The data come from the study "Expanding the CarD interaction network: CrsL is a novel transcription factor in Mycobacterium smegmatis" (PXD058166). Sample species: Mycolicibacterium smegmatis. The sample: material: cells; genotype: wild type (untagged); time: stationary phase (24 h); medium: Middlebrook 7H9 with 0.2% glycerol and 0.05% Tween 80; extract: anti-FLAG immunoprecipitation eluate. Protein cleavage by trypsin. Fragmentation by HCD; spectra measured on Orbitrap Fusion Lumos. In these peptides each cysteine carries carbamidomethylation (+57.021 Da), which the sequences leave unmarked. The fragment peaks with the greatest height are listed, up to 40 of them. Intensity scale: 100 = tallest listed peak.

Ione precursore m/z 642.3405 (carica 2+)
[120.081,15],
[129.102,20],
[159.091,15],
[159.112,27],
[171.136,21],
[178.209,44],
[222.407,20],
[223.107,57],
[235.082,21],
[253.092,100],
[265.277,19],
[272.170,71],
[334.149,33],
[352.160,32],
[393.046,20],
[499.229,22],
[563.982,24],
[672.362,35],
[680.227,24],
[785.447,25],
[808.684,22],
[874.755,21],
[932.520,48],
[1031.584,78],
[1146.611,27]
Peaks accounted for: y2 (272.170) | y6 (672.362) | y7 (785.447) | y8 (932.520) | y9 (1031.584) | y10 (1146.611) | b2 (253.092) | b3 (352.160) | b4 (499.229) | b2-H2O (235.082) | b3-H2O (334.149) | immonium F (120.081)
Call: HDVFLSLAEPR (99%)
Calculated mass: 1282.6670 Da
Error: -0.4 ppm
Intensity explained: 60%
Bond coverage: 6 of 10
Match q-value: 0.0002
Measured neutral mass: 1282.666 Da